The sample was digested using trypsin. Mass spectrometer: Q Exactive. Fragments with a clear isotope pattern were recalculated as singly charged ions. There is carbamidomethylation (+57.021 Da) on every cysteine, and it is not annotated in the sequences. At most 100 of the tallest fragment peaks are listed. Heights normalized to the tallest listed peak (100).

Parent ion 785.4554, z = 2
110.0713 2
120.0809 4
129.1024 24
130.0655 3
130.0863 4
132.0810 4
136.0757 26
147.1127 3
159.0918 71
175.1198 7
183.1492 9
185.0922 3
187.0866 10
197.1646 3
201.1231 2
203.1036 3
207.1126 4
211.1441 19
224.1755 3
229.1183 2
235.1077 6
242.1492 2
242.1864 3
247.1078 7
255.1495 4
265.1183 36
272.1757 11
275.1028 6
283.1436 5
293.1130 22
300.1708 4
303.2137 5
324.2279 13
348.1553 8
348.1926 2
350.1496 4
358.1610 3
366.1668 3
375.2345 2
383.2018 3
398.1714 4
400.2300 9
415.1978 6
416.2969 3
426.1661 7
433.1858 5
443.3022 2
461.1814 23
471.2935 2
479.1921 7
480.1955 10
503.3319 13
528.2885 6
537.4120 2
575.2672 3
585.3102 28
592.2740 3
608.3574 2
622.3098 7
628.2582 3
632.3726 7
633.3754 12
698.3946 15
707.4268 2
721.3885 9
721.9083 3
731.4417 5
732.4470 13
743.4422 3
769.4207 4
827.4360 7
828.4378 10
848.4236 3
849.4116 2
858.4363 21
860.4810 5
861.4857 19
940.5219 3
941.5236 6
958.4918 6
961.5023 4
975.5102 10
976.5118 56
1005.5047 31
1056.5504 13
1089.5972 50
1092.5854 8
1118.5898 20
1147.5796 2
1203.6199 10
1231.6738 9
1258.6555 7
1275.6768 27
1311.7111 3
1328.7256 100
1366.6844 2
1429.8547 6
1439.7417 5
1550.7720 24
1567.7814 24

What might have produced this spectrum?
1. KLPLIFHVNWFR: very high

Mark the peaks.
110.0713 → immonium H
120.0809 → immonium F
159.0918 → immonium W
175.1198 → y1
224.1755 → b2-H2O
242.1864 → b2
324.2279 → internal LPL
471.2935 → internal PLIF
608.3574 → internal PLIFH
622.3098 → y4
698.3946 → b11^2
707.4268 → internal PLIFHV
858.4363 → y6
1005.5047 → y7
1118.5898 → y8
1231.6738 → y9
1311.7111 → y10-NH3
1328.7256 → y10